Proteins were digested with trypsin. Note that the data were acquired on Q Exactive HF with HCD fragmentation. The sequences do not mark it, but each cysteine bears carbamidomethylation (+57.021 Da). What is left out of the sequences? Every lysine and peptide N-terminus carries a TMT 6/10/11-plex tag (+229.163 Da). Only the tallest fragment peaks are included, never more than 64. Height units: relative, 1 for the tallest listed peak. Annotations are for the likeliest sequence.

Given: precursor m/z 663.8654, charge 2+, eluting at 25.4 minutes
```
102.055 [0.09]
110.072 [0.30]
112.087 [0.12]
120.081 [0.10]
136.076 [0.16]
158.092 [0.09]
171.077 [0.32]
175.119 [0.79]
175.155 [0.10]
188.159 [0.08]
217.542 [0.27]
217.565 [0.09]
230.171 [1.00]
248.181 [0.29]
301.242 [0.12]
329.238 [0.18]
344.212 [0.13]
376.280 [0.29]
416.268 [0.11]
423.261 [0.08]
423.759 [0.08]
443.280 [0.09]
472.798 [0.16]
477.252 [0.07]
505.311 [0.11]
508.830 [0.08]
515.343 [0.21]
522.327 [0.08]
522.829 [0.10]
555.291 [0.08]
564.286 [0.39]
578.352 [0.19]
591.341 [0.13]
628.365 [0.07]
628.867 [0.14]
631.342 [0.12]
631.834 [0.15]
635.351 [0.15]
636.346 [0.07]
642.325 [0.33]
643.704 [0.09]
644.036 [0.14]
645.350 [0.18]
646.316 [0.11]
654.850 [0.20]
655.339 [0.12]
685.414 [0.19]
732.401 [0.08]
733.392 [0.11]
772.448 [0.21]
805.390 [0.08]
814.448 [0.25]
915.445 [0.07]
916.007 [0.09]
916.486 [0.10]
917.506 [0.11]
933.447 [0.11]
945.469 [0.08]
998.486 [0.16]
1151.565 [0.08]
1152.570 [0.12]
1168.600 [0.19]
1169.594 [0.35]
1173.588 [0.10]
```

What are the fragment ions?
- immonium E, 102.06
- immonium R-NH3, 112.09
- y1-NH3, 158.09
- y1, 175.12
- intact tag, 230.17
- a1, 301.24
- b1, 329.24
- b2, 443.28
- y5, 555.29
- y6, 642.33
- prec-H2O++, 654.85
- prec-NH3++, 655.34
- b4, 685.41
- b5, 772.45
- y9, 998.49

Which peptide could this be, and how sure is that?
  VNLESPGPER	0.99

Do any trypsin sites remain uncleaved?
None were missed.

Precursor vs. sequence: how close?
theoretical_mz=663.8644; error=+1.5 ppm.

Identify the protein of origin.
Neurosecretory protein VGF (Vgf, P20156), residues 198 to 207.